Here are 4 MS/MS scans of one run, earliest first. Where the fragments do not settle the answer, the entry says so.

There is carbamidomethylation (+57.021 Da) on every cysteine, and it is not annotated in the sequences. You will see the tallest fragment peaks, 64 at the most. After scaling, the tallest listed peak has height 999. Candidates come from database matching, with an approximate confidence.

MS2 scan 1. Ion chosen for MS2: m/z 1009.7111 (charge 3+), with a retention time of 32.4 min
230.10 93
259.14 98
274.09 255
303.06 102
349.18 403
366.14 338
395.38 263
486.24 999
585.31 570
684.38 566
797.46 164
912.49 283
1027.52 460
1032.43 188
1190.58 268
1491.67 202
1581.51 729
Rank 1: SGPCSSSSDS(ph)DSGDEGDEYDDIVVHSSR isolated at M+1, tentative; SGPCSSSSDSDS(ph)GDEGDEYDDIVVHSSR isolated at M+1, tentative
Measured neutral mass: 3026.111 Da (M+1 peak)
Fragment ions under the best match: {"349.18": "y3+ +SSR", "486.24": "y4+ +H", "585.31": "y5+ +V", "684.38": "y6+ +V", "797.46": "y7+ +I", "912.49": "y8+ +D", "1027.52": "y9+ +D", "1190.58": "y10+ +Y", "1491.67": "y13+ +GDE", "1032.43": "y19-H3PO4++"}

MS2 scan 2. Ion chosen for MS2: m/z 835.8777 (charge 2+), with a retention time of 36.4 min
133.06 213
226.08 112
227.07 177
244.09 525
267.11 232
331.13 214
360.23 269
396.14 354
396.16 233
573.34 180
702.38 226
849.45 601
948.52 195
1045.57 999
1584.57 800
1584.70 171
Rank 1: DQSS(ph)QPVFENVNVK, fairly confident; DQS(ph)SQPVFENVNVK, doubtful
Modified residues: phosphorylation on S4 | Measured neutral mass: 1669.741 Da
Fragment ions under the best match: {"360.23": "y3+ +NVK", "573.34": "y5+ +NV", "702.38": "y6+ +E", "849.45": "y7+ +F", "948.52": "y8+ +V", "1045.57": "y9+ +P", "244.09": "b2+ +DQ", "331.13": "b3+ +S", "226.08": "b2-H2O+", "227.07": "b2-NH3+"}

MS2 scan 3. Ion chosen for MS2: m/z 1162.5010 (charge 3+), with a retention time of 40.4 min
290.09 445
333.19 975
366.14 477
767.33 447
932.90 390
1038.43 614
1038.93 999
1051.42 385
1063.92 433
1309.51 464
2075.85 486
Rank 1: TPDTNHTPVALYPDS(ph)DLEKEEEESEEDWK isolated at M+2, tentative
Measured neutral mass: 3484.481 Da (M+2 peak)
Fragment ions: {"333.19": "y2+ +WK", "1051.42": "y8+", "1309.51": "y10+ +EE", "767.33": "b7+", "2075.85": "y17-H3PO4+", "1038.43": "y17-H3PO4++", "1038.93": "y17-H3PO4++ M+1"}

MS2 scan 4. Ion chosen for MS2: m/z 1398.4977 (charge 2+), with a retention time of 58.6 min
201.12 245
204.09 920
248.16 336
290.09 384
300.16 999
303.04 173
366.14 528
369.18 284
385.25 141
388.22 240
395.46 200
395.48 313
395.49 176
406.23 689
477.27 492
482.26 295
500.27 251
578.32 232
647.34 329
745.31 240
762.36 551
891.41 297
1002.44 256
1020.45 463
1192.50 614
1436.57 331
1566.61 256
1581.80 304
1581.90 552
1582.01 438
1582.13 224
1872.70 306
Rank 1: ALDISLS(ph)S(ph)GEEDEGDEEDS(ph)TAGTTK, fairly confident; ALDIS(ph)LS(ph)SGEEDEGDEEDS(ph)TAGTTK, doubtful
Modified residues: phosphorylation on S7, phosphorylation on S8 and phosphorylation on S19 | Measured neutral mass: 2794.981 Da
Fragment ions under the best match: {"248.16": "y2+ +TK", "406.23": "y4+ +GT", "477.27": "y5+ +A", "578.32": "y6+ +T", "745.31": "y7+ +S(ph)", "300.16": "b3+ +ALD", "500.27": "b5+ +IS", "388.22": "y4-H2O+", "647.34": "y7-H3PO4+", "762.36": "y8-H3PO4+", "891.41": "y9-H3PO4+", "1020.45": "y10-H3PO4+", "1192.50": "y12-H3PO4+", "1436.57": "y14-H3PO4+", "482.26": "b5-H2O+", "201.12": "internal IS"}

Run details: The sample is from Homo sapiens. Sample details: strain: U2OS; material: cells; genotype: stable HA-RelA expression; treatment: etoposide; dose: 50 µM; time: 60 min; medium: DMEM with 10% FBS; extract: anti-HA RelA immunoprecipitation, TiO2 phosphopeptide enrichment. Proteins were proteolysed with trypsin. Fragmentation was carried out by HCD, with Q Exactive HF as the instrument.